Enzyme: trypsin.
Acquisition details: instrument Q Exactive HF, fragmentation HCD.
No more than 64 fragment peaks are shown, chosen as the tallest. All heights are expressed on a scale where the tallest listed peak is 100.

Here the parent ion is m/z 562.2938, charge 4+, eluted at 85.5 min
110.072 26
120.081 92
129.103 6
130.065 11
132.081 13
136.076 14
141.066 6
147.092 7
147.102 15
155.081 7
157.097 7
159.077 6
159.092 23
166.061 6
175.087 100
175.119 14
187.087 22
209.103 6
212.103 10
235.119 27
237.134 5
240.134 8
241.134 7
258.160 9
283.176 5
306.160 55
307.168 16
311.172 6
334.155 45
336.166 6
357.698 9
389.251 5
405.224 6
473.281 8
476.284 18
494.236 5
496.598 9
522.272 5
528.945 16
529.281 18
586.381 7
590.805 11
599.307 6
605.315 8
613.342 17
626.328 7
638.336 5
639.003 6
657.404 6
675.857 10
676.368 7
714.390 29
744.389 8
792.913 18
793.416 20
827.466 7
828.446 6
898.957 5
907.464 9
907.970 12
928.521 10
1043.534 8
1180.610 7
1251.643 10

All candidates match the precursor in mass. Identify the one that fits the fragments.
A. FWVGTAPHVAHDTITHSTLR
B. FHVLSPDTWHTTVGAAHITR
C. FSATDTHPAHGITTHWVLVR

Select A (FWVGTAPHVAHDTITHSTLR).

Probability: 0.99
Explained peaks: {"imm(F)": 120.081, "a2": 306.160, "b2": 334.155, "y6": 714.390, "int(PH)": 235.119, "imm(H)": 110.072, "imm(W)": 159.092, "y14++ iso1": 793.416, "y14++": 792.913, "y14+++ iso1": 529.281, "y4": 476.284, "y5": 613.342, "y14+++": 528.945, "y1": 175.119, "y17++ iso1": 907.970, "y10++": 590.805, "y11": 1251.643, "y8": 928.521, "y12++": 675.857, "y6++": 357.698, "y17++": 907.464, "y13+++": 496.598, "y9": 1043.534, "y13++": 744.389, "y17+++": 605.315, "int(VG)": 157.097, "y10": 1180.610, "y11++": 626.328, "y7": 827.466, "int(GT-H2O)": 141.066, "a3": 405.224, "y15++": 828.446, "int(GT)": 159.077, "int(AH)": 209.103, "int(VG-CO)": 129.103, "y17-NH3++": 898.957, "int(HV)": 237.134, "y9++": 522.272, "y18+++": 638.336, "y3": 389.251}